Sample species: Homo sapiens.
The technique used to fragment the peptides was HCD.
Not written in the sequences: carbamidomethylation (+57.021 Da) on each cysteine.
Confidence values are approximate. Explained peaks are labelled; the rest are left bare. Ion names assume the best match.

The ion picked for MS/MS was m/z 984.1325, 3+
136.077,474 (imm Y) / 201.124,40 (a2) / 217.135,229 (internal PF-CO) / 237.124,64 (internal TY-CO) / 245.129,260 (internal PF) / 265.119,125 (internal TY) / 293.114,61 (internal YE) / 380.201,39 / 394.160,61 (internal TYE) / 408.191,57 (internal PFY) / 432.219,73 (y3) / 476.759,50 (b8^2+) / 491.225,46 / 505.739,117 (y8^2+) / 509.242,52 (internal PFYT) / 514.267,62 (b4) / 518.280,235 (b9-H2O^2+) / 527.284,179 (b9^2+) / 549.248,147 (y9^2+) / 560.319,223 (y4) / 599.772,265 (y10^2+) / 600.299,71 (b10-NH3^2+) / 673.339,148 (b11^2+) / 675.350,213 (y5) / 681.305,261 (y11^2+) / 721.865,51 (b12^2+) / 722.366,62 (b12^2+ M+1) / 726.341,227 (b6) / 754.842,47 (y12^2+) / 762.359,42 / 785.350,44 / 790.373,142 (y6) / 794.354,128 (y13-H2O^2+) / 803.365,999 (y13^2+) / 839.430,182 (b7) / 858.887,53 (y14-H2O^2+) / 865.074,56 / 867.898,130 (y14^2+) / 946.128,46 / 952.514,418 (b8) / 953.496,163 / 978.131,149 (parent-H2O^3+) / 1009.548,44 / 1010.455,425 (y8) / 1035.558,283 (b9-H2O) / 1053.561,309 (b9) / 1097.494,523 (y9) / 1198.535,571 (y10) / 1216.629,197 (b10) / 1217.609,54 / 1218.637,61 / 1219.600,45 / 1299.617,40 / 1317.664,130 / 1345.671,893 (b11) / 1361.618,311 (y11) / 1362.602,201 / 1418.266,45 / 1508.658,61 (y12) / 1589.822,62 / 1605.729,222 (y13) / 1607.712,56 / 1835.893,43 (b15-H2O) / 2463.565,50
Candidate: DIERPDLITYEPFYTSGYDDKQER [0.99]
Monoisotopic mass: 2949.3668 Da
Precursor error: +3.0 ppm
Matched intensity: 89%
Backbone bonds with an ion: 16 of 23
Taxon: Homo sapiens
Neutral mass: 2949.376 Da
Residues the ladder does not order: D1-R4, P5-D6, G17-Y18, Q22-R24